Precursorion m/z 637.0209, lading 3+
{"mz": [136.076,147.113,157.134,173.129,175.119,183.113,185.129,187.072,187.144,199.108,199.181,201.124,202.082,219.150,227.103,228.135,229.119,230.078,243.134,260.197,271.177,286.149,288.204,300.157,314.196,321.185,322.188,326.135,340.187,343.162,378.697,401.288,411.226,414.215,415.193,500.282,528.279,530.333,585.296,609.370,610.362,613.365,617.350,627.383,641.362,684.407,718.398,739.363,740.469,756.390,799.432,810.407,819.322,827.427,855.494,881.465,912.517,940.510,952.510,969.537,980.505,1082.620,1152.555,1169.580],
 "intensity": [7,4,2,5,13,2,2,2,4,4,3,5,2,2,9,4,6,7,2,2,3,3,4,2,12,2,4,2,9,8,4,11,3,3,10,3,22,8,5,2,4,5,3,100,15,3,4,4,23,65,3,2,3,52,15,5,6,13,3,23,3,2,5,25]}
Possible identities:
#1 REEIIDALNDLPELIR, probability 99%
Formula: C83H141N23O28 | Monoisotopic mass: 1908.0316 Da | Precursor mass error: +4.8 ppm | Share of listed intensity explained: 90% | Bond coverage: 14 of 15 | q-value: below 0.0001
Ion assignments: 157.13 (int. AL-CO), 175.12 (y1+), 185.13 (int. AL), 187.07 (int. DA), 199.11 (int. PE-CO), 201.12 (int. ID-CO), 202.08 (int. ND-CO), 227.10 (int. PE), 228.14 (int. LN), 229.12 (int. ID), 230.08 (int. ND), 243.13 (int. EI), 271.18 (y2-NH3+), 286.15 (b2+), 288.20 (y2+), 300.16 (int. IDA), 314.20 (y5++), 321.19 (b5++), 340.19 (int. LPE), 343.16 (int. LND), 378.70 (b6++), 401.29 (y3+), 414.22 (b7++), 415.19 (b3+), 500.28 (a4+), 528.28 (b4+), 530.33 (y4+), 585.30 (b10++), 609.37 (y5-H2O+), 610.36 (y5-NH3+), 613.37 (a5+), 627.38 (y5+), 641.36 (b5+), 739.36 (b6-NH3+), 740.47 (y6+), 756.39 (b6+), 799.43 (a7+), 810.41 (b7-NH3+), 827.43 (b7+), 855.49 (y7+), 912.52 (a8+), 940.51 (b8+), 952.51 (y8-NH3+), 969.54 (y8+), 1082.62 (y9+), 1152.56 (b10-NH3+), 1169.58 (b10+)
Likely also present: TLEGEC[+57.0215]EVLYTVEEIK (3+, m/z 637.98): 147.11 (y1+), 260.20 (y2+), 617.35 (y5+), 718.40 (y6+), 819.32 (b7+), 881.47 (y7+)

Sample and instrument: The protein sample was treated with trypsin for digestion. Peptides were fragmented with HCD.